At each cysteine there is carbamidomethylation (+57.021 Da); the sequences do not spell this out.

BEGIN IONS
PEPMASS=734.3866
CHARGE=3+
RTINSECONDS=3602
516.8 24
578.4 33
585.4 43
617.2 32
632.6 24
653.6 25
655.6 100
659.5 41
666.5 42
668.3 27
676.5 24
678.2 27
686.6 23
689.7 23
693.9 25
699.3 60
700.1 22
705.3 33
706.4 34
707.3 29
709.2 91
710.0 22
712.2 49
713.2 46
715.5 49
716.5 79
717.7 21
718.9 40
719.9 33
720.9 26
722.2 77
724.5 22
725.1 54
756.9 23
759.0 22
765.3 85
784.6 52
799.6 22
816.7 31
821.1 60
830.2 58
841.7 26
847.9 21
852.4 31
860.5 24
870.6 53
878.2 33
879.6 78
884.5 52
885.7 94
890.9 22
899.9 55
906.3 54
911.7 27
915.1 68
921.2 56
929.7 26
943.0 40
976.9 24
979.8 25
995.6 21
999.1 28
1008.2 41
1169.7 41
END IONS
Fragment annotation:
655.6,y(7)
784.6,y(8)
885.7,y(9)
709.2,y(13)^2+
830.2,y(15)^2+
879.6,y(16)^2+
915.1,y(17)^2+
1008.2,y(19)^2+
884.5,b(9)
1169.7,b(11)
585.4,b(11)^2+
943.0,b(18)^2+
999.1,y(19)-18^2+
Best match: DADAAVQ[+0.9840]IVREFTEPAAVAVK 0.95
Elemental formula: C97H157N25O33 | Calculated mass: 2200.1376 Da | Error: +0.2 ppm | Explained intensity: 30% | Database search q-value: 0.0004 | Source protein: Bifunctional purine biosynthesis protein PurH (purH, P12048) | Location: 254-274 | Organism: Bacillus subtilis

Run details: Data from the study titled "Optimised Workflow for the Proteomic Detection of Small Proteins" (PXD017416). Organism(s): Bacillus subtilis subsp. subtilis str. 168. Conditions of this sample: strain: 168 trp+; material: cells (intracellular proteins); extract: Lys-C digest; method: LTQ Orbitrap Elite, CID. The fragmentation method was CID. Fragment m/z values are accurate only to about 0.5.